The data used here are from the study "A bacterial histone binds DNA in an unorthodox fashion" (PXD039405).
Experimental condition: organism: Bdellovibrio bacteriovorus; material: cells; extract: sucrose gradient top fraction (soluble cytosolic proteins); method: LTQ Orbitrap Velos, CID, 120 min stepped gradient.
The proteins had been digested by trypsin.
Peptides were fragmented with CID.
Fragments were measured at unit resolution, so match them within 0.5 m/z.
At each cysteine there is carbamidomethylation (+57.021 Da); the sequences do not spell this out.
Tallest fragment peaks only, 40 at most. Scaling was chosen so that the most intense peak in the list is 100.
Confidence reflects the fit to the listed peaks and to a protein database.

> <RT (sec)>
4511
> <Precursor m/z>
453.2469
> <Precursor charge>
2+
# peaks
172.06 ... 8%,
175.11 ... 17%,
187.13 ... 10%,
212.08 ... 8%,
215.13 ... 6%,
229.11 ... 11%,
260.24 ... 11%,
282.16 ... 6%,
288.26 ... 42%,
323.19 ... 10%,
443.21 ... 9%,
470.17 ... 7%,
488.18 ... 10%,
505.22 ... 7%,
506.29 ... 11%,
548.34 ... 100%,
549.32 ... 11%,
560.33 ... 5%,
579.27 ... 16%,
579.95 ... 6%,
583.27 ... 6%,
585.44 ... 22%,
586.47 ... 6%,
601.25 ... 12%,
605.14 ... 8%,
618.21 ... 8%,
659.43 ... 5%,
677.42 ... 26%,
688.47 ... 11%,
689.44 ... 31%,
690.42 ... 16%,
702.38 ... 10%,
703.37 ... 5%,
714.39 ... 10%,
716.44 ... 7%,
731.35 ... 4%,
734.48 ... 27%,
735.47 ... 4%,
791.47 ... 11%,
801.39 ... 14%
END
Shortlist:
1. NGGEFILR - 99%
Modified residues: none
Monoisotopic mass: 904.4767 Da
Error: +2.8 ppm
Intensity explained: 59%
Bond coverage: 7 of 7
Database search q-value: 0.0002
Measured neutral mass: 904.479 Da
Order taken from the database: none
Ion assignments:
172.06 b2
175.11 y1
212.08 b3-NH3
229.11 b3
288.26 y2
488.18 b5-NH3
505.22 b5
548.34 y4
549.32 y4 M+1
601.25 b6-NH3
618.21 b6
659.43 y5-H2O
677.42 y5
714.39 b7-NH3
716.44 y6-H2O
731.35 b7
734.48 y6
735.47 y6 M+1
791.47 y7